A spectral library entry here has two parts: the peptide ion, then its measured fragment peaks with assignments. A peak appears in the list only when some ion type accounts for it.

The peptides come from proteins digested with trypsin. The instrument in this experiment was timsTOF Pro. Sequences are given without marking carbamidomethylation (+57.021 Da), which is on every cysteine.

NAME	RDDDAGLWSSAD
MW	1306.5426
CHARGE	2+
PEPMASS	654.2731
Peak m/z  Relative  ion
292.11  24  y3
379.15  58  y4
499.73  39  b9-H2O^2+
508.72  39  b9^2+
543.73  37  b10-NH3^2+
565.22  69  y5
573.22  34  b5
630.25  149  b6
715.33  138  a7
743.33  1000  b7
901.41  101  a8
929.41  499  b8
998.44  56  b9-H2O
1016.44  129  b9
1075.47  29  a10
1085.46  104  b10-H2O
1103.46  99  b10
1156.50  65  b11-H2O
P(correct): 99%